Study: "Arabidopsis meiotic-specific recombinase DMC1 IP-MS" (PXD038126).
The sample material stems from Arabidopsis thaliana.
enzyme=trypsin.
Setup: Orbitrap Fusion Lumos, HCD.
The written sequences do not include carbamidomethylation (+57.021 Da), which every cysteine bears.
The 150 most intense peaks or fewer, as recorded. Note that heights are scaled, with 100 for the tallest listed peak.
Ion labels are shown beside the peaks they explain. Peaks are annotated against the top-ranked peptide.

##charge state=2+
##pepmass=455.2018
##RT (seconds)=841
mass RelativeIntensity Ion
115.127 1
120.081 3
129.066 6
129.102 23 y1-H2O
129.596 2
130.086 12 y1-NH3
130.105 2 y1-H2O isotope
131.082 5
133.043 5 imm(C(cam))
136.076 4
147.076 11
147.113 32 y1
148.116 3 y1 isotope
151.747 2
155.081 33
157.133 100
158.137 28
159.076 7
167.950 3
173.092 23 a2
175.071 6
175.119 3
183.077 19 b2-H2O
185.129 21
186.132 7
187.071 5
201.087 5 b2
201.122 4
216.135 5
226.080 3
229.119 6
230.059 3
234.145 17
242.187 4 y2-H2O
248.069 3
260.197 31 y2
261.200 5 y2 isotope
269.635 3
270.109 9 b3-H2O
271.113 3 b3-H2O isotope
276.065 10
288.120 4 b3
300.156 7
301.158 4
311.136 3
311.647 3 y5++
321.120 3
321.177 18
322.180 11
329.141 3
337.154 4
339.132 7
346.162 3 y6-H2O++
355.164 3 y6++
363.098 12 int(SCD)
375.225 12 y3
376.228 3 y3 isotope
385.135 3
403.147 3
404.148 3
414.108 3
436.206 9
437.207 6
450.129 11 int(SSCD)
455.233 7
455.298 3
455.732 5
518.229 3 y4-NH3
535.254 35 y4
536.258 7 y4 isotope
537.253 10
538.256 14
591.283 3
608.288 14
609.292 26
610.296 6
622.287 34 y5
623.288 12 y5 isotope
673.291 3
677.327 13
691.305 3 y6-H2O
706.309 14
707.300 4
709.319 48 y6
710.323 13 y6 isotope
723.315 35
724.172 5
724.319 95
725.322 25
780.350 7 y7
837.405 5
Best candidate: EASSCDLK [very strong, 99%]
Modifications: only the fixed ones
Molecular formula: C35H60N10O16S
Mass error: -2.1 ppm
Matched intensity: 37%
Cleavages seen: 7 of 7
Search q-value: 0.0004
Neutral mass: 908.389 Da